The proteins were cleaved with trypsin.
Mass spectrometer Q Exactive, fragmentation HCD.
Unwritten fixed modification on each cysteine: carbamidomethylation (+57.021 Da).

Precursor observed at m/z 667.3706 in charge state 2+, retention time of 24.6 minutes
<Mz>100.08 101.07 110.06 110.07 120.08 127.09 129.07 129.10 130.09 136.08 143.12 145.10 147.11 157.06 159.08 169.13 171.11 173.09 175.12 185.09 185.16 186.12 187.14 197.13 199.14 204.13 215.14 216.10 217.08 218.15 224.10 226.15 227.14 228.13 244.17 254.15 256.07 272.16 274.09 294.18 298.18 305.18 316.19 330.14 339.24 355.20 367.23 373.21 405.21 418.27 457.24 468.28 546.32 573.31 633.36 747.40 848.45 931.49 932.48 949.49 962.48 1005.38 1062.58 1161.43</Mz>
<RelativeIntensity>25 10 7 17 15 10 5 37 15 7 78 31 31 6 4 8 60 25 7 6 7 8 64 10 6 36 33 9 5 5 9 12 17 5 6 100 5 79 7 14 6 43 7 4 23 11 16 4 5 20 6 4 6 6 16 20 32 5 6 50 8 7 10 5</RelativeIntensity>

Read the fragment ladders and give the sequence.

The neutral mass of the precursor (m/z 667.3706, 2+) is 1332.727 Da.

y-ion ladder, read starting at the C-terminus, from H2O plus a proton (19.018):
y1 147.11: +128.09 = K
y2 204.13: +57.02 = G
y3 305.18: +101.05 = T
y4 418.27: +113.09 = L/I
y5 546.32: +128.05 = Q
y6 633.36: +87.04 = S
y7 747.40: +114.04 = N
y8 848.45: +101.05 = T
y9 949.49: +101.04 = T
y10 1062.58: +113.09 = L/I
Delta (MH+ - last y): 271.15 = residues not identified by this step

b ladder, read from the N-terminal end, beginning with a proton (1.007):
b2 171.11: +170.10 = possibly A + V, or G + L/I (order not shown)
b3 272.16: +101.05 = T

Putting the steps together: <170.10>TLTTNSQLTGK. This is not a full sequence. Read L as L or I.

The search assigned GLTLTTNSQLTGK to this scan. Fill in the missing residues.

GL weighs 170.106, for the gap of 170.10.
The peptide's calculated mass is 1332.725 Da.

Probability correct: 99%
Fragment matches: immonium Q (101.07); y1-H2O (129.10); y1-NH3 (130.09); a2 (143.12); y1 (147.11); internal TG (159.08); b2 (171.11); y2-H2O (186.12); internal LT-CO (187.14); internal LT-H2O (197.13); y2 (204.13); internal LT (215.14); internal TN (216.10); a3 (244.17); b3-H2O (254.15); b3 (272.16); internal TLT-H2O (298.18); y3 (305.18); internal TLT (316.19); internal NSQ (330.14); b4-H2O (367.23); y4 (418.27); b5-H2O (468.28); y5 (546.32); y11-H2O++ (573.31); y6 (633.36); y7 (747.40); y8 (848.45); y9-H2O (931.49); y9-NH3 (932.48); y9 (949.49); y10 (1062.58)